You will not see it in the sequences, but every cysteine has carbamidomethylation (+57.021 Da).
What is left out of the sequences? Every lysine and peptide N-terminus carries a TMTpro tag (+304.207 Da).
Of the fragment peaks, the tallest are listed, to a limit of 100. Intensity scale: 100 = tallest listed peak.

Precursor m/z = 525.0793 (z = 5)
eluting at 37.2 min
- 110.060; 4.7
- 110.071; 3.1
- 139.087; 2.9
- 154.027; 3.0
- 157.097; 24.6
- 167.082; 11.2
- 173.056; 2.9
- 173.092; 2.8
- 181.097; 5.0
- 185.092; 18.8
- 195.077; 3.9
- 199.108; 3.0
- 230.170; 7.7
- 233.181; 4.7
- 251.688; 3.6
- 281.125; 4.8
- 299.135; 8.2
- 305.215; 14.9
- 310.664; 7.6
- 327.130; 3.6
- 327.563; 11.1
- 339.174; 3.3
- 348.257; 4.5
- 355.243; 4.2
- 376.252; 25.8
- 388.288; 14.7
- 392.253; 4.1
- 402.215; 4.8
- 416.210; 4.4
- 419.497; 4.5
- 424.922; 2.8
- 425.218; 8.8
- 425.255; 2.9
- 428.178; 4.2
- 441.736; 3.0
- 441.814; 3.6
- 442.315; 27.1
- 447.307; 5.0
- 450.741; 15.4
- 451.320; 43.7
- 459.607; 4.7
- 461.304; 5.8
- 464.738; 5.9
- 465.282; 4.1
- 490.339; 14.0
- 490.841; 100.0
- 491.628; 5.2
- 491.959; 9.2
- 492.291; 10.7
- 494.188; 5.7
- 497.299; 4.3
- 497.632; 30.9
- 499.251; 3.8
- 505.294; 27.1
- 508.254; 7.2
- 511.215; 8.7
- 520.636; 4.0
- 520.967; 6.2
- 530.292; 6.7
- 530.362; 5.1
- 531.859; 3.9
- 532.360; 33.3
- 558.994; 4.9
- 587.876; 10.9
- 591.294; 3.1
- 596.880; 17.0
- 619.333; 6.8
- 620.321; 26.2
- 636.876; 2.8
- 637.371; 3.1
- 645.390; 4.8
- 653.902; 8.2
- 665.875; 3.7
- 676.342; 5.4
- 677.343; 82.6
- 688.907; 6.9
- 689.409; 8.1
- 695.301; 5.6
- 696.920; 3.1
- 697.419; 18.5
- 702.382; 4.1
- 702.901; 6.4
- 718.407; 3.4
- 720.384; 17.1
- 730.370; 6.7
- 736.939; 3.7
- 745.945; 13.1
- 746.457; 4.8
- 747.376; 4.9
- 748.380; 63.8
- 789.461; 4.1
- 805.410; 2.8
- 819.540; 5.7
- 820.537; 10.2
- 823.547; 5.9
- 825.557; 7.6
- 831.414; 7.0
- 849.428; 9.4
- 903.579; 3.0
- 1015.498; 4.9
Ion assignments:
y1: 451.320
y2^2: 442.315
y3^2: 490.841
y3^3: 327.563
y8^3: 530.292
b1: 376.252
b2: 505.294
b3: 620.321
b4: 677.343
b5: 748.380
b6: 849.428
y4-H3PO4^2: 532.360
y5-H3PO4^2: 596.880
y6-H3PO4^2: 653.902
y7-H3PO4^2: 697.419
y8-H3PO4^2: 745.945
y9-H3PO4^2: 789.461
b5-H2O: 730.370
b6-H2O: 831.414
b8-H2O: 1015.498
a1: 348.257
a5: 720.384
PS-CO internal: 157.097
PS-H2O internal: 167.082
DG internal: 173.056
AT internal: 173.092
TP-H2O internal: 181.097
PS internal: 185.092
TP internal: 199.108
PSN-H2O internal: 281.125
PSN internal: 299.135
PSNE internal: 428.178
PK internal: 530.362
intact tag: 305.215
Interpretation: AEDGATPSPSNET[Phospho]PKK (0.99)
Molecular formula: C91[13C]21H185N22[15N]6O40P
Monoisotopic mass: 2620.3567 Da
Mass error: +1.3 ppm
Bond coverage: 10 of 15
Protein match: Myristoylated alanine-rich C-kinase substrate (MARCKS, P29966)
Organism: Homo sapiens

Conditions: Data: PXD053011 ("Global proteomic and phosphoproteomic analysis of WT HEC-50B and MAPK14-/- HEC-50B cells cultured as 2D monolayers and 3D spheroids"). Sample organism: Homo sapiens. Proteolysis: trypsin. Instrument: Orbitrap Exploris 480 (fragmentation by HCD).